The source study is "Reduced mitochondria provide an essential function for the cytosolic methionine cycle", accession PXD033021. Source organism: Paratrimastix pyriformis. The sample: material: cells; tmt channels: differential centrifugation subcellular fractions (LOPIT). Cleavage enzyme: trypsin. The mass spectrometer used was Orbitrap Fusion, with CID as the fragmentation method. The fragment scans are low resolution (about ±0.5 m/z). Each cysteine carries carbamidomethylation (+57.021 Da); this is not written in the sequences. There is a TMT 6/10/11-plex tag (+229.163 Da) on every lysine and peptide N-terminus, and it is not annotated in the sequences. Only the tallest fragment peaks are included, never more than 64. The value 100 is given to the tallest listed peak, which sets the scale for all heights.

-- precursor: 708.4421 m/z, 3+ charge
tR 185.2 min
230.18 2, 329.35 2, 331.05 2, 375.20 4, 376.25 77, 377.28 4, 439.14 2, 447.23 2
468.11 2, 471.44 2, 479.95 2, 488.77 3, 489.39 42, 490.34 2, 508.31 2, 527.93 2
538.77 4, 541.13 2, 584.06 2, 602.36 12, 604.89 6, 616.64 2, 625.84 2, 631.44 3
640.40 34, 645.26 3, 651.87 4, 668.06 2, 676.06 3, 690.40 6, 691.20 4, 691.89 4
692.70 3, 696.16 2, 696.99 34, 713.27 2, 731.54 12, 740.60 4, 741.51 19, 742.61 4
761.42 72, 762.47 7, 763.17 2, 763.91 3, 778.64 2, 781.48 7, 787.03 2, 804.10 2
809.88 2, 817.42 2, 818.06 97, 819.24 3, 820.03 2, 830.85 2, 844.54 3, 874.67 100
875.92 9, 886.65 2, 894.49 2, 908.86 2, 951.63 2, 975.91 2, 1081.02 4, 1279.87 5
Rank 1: LAN[Deamidated]VIPLEQAIELLK, fairly high
Molecular formula: C93[13C]8H173N19[15N]2O27 | Precursor error: +1.2 ppm | Neutral mass: 2122.304 Da | Order taken from the database: L1-I5, P6-L7, E8-Q9
Peaks accounted for:
230.18 2 (unassigned), 329.35 2 (unassigned), 331.05 2 (unassigned), 375.20 4 (unassigned), 376.25 77 (y1), 377.28 4 (y1 13C), 439.14 2 (unassigned), 447.23 2 (unassigned)
468.11 2 (unassigned), 471.44 2 (unassigned), 479.95 2 (unassigned), 488.77 3 (unassigned), 489.39 42 (y2), 490.34 2 (y2 13C), 508.31 2 (unassigned), 527.93 2 (unassigned)
538.77 4 (unassigned), 541.13 2 (unassigned), 584.06 2 (unassigned), 602.36 12 (y3), 604.89 6 (b9²⁺), 616.64 2 (unassigned), 625.84 2 (unassigned), 631.44 3 (b10-H2O²⁺)
640.40 34 (b10²⁺), 645.26 3 (unassigned), 651.87 4 (unassigned), 668.06 2 (unassigned), 676.06 3 (unassigned), 690.40 6 (unassigned), 691.20 4 (unassigned), 691.89 4 (y10²⁺)
692.70 3 (unassigned), 696.16 2 (unassigned), 696.99 34 (b11²⁺), 713.27 2 (unassigned), 731.54 12 (y4), 740.60 4 (unassigned), 741.51 19 (b5), 742.61 4 (b5 13C)
761.42 72 (b12²⁺), 762.47 7 (unassigned), 763.17 2 (unassigned), 763.91 3 (unassigned), 778.64 2 (unassigned), 781.48 7 (unassigned), 787.03 2 (unassigned), 804.10 2 (unassigned)
809.88 2 (unassigned), 817.42 2 (unassigned), 818.06 97 (b13²⁺), 819.24 3 (unassigned), 820.03 2 (unassigned), 830.85 2 (unassigned), 844.54 3 (y5), 874.67 100 (b14²⁺)
875.92 9 (unassigned), 886.65 2 (unassigned), 894.49 2 (unassigned), 908.86 2 (unassigned), 951.63 2 (b7), 975.91 2 (unassigned), 1081.02 4 (unassigned), 1279.87 5 (b10)